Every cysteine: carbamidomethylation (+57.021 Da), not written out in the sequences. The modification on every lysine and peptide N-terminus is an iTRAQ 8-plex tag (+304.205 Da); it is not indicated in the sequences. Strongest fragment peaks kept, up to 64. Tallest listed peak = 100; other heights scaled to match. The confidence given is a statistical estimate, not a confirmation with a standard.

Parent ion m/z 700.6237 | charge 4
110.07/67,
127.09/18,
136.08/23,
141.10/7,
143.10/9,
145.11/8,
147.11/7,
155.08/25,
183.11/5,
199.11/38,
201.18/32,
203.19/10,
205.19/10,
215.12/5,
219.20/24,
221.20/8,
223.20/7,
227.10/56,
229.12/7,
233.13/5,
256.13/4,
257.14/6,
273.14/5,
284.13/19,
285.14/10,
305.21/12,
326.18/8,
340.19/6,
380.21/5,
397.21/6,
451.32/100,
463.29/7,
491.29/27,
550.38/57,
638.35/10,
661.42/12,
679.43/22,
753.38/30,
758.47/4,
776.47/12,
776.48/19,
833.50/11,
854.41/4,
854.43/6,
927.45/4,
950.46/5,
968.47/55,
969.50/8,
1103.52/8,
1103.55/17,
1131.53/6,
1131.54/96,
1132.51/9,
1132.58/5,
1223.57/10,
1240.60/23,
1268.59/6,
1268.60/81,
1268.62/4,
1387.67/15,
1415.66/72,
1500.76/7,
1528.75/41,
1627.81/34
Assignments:
* 451.32 = y1 +K
* 550.38 = y2 +V
* 679.43 = y3 +E
* 776.48 = y4 +P
* 833.50 = y5 +G
* 491.29 = b1 +W
* 638.35 = b2 +F
* 753.38 = b3 +D
* 854.43 = b4 +T
* 968.47 = b5 +N
* 1131.54 = b6 +Y
* 1268.60 = b7 +H
* 1415.66 = b8 +F
* 1528.75 = b9 +I
* 1627.81 = b10 +V
* 927.45 = b12 2+ +PE
* 661.42 = y3-H2O
* 758.47 = y4-H2O
* 950.46 = b5-H2O
* 463.29 = a1
* 1240.60 = a7
* 1387.67 = a8
* 1500.76 = a9
* 229.12 = internal-EV
* 397.21 = internal-PELG
* 305.21 = cleaved tag
Best match: WFDTNYHFIVPELGPEVK (secure)
Monoisotopic mass: 2798.4893 Da
Mass error: -8.4 ppm
Backbone bonds with an ion: 16 of 17
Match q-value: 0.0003
Order not shown by the fragments: P11-E12

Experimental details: The sample was sourced from Arachis hypogaea. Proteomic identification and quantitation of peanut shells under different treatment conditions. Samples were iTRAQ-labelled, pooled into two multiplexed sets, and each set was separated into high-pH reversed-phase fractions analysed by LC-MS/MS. Cleaved with trypsin. The instrument was TripleTOF 5600.